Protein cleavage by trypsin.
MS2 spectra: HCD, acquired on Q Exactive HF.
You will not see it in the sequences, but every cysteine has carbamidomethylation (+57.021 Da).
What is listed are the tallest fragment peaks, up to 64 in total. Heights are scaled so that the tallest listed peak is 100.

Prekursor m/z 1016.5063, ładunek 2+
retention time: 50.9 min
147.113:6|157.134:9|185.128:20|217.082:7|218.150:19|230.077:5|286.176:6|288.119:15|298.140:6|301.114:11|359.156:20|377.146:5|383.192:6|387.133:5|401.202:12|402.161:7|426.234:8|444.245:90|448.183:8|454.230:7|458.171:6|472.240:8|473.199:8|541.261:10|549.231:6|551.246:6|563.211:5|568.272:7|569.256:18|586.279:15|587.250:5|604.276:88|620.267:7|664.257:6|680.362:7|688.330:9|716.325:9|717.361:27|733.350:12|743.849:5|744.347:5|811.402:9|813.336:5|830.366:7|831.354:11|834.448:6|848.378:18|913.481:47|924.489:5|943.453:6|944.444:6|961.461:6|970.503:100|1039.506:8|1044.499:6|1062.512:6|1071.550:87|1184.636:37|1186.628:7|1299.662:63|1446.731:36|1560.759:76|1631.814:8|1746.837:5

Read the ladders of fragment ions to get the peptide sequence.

The 2+ precursor ion, m/z 1016.5063, has neutral mass 2030.998 Da.

In the y series, reading runs from the C-terminus and begins at water plus a proton (19.018):
y1 147.113: +128.095 = K
y2 218.150: +71.037 = A
y4 444.245: +226.095 = possibly E + P
y5 604.276: +160.031 = C(+57.02)
y6 717.361: +113.085 = L/I
y8 913.481: +196.120 = possibly P + V
y9 970.503: +57.022 = G
y10 1071.550: +101.047 = T
y11 1184.636: +113.086 = L/I
y12 1299.662: +115.026 = D
y13 1446.731: +147.069 = F
y15 1631.814: +185.083 = possibly A + N, or G + Q
y16 1746.837: +115.023 = D
Final y -> MH+: 285.17 = a gap that this step does not resolve

In the b series, reading runs from the N-terminus and begins at a proton (1.007):
b2 185.128: +184.121 = possibly A + L/I
b3 286.176: +101.048 = T
b4 401.202: +115.026 = D
b5 472.240: +71.038 = A
b6 586.279: +114.039 = N
b7 733.350: +147.071 = F
b8 848.378: +115.028 = D
b9 961.461: +113.083 = L/I
b10 1062.512: +101.051 = T

These steps get as far as [gap 184.121]TDANFDLTG[gap 196.120]LC[gap 226.095]AK, leaving the gaps open. I and L are not distinguished.

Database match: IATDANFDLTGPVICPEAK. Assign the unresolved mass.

IA accounts for the 184.121 gap (calc. 184.121).
PV accounts for the 196.120 gap (calc. 196.121).
PE accounts for the 226.095 gap (calc. 226.095).
Whole peptide: calculated 2030.998 Da, measured 2030.998.

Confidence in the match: 0.99
Marked peaks:
m/z 147.11: y1
m/z 218.15: y2
m/z 444.25: y4
m/z 604.28: y5
m/z 717.36: y6
m/z 913.48: y8
m/z 970.50: y9
m/z 1071.55: y10
m/z 1184.64: y11
m/z 1299.66: y12
m/z 1446.73: y13
m/z 1631.81: y15
m/z 1746.84: y16
m/z 185.13: b2
m/z 286.18: b3
m/z 401.20: b4
m/z 472.24: b5
m/z 586.28: b6
m/z 733.35: b7
m/z 848.38: b8
m/z 961.46: b9
m/z 1062.51: b10
m/z 426.23: y4-H2O
m/z 587.25: y5-NH3
m/z 383.19: b4-H2O
m/z 454.23: b5-H2O
m/z 568.27: b6-H2O
m/z 569.26: b6-NH3
m/z 716.33: b7-NH3
m/z 830.37: b8-H2O
m/z 831.35: b8-NH3
m/z 943.45: b9-H2O
m/z 944.44: b9-NH3
m/z 1044.50: b10-H2O
m/z 157.13: a2
m/z 217.08: internal TD
m/z 288.12: internal ATD
m/z 298.14: internal PEA
m/z 301.11: internal DAN
m/z 359.16: internal ATDA
m/z 377.15: internal NFD
m/z 387.13: internal CPE
m/z 402.16: internal TDAN
m/z 448.18: internal DANF
m/z 458.17: internal CPEA